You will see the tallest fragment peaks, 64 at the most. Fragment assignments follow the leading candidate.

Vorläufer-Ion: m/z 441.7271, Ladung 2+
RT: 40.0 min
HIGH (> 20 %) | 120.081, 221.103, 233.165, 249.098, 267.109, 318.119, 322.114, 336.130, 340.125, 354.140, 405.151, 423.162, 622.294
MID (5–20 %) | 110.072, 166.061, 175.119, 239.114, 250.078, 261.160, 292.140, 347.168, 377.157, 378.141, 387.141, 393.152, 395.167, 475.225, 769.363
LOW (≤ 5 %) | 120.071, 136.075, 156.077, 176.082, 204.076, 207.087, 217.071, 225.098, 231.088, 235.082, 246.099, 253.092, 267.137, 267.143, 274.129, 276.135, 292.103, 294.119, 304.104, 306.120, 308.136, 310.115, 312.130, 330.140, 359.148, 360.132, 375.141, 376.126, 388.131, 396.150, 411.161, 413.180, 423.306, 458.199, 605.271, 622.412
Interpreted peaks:
120.08  immonium F
175.12  y1
233.17  a2
261.16  b2
330.14  y3-NH3
347.17  y3
458.20  y4-NH3
475.23  y4
605.27  y5-NH3
622.29  y5
769.36  y6
Proposed peptide: LFFQGDR
Assignment confidence: probable, 90%
Mods: none
Elemental formula: C41H59N11O11
Calculated monoisotopic mass: 881.4396 Da
Precursor mass error: +0.1 ppm
Share of listed intensity explained: 18%
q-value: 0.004
Protein match: Hemopexin (HPX, P02790)
Location: 160-166
Neutral mass: 881.440 Da
Residues whose order the peaks leave open: G5-D6

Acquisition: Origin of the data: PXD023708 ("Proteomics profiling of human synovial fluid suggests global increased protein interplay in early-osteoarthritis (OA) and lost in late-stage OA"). Sampled organism(s): Homo sapiens. Sample details: material: synovial fluid; clinical group: knee osteoarthritis. Protease: trypsin. Acquisition details: instrument Q Exactive HF-X, fragmentation HCD.